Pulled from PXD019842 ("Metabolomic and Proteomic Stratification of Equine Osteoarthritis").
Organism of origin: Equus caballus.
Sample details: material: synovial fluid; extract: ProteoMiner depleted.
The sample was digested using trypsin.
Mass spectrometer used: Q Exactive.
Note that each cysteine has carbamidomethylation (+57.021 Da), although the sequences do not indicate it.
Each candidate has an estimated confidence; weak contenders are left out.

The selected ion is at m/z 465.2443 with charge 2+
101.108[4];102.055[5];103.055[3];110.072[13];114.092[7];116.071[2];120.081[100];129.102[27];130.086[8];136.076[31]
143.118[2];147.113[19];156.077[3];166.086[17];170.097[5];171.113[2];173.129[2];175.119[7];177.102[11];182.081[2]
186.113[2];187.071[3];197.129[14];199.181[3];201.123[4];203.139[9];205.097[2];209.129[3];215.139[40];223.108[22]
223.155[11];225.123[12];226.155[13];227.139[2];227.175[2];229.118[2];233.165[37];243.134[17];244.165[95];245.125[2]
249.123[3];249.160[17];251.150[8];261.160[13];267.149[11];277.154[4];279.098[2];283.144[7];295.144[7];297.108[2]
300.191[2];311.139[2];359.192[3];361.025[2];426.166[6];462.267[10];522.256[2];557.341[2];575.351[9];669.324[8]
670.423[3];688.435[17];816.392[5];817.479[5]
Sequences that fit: {"IFFYDPK": "99%"}
Modifications: none
Formula: C48H64N8O11
Theoretical neutral mass: 928.4695 Da
Precursor error: +4.9 ppm
Backbone bonds with an ion: 6 of 6
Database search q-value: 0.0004
Taxon: Equus caballus
Measured neutral mass: 928.474 Da
Ion assignments:
* 101.108 = imm. K
* 120.081 = imm. F
* 129.102 = y1-H2O
* 130.086 = y1-NH3
* 136.076 = imm. Y
* 147.113 = y1
* 226.155 = y2-H2O
* 227.139 = y2-NH3
* 233.165 = a2
* 244.165 = y2
* 261.160 = b2
* 267.149 = internal-FF-CO
* 279.098 = internal-YD
* 283.144 = internal-FY-CO
* 295.144 = internal-FF
* 311.139 = internal-FY
* 359.192 = y3
* 426.166 = internal-FYD
* 522.256 = y4
* 669.324 = y5
* 816.392 = y6
Another precursor seems to contribute: LELLSLSR, 2+, precursor 465.79. Ions: y1 175.119, b2 243.134, y4 462.267, y5 575.351, y6 688.435, y7 817.479